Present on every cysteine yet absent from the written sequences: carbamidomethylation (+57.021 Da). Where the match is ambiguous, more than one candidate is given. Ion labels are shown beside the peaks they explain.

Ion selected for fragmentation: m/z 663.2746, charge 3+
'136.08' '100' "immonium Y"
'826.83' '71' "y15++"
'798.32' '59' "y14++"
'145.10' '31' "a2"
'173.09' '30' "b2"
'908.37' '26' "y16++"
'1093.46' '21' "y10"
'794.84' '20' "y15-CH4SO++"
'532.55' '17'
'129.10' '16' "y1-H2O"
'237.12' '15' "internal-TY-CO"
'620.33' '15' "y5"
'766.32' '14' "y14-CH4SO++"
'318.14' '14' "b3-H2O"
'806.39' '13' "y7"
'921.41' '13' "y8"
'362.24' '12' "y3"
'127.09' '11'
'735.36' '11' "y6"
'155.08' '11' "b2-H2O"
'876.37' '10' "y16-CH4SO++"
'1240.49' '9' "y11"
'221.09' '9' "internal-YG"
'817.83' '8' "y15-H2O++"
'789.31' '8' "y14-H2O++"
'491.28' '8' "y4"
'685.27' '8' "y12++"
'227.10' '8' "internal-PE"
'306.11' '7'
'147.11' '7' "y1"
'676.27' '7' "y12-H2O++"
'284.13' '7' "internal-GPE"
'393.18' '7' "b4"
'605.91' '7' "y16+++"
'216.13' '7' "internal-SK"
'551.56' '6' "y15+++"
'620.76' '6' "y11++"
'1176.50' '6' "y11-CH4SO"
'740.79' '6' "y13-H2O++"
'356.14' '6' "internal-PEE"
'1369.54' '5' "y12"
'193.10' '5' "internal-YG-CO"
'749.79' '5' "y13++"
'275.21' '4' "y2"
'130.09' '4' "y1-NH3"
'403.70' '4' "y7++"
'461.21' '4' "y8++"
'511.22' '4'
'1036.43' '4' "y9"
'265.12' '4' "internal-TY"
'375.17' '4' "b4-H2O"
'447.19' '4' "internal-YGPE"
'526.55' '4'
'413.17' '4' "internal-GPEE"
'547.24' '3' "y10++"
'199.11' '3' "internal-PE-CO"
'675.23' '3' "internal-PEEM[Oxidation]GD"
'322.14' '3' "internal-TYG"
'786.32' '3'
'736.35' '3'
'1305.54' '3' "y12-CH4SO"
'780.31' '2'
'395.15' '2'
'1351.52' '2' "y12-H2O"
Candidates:
1) ATYGPEEM[Oxidation]GDDADEESKK - firm, 99%
PTMs: oxidation on M8
Formula: C80H122N20O37S
Monoisotopic mass: 1986.8000 Da
Precursor error: +1.0 ppm
Share of listed intensity explained: 93%
Bond coverage: 16 of 17

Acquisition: Digestion protease: trypsin. Fragmentation | HCD.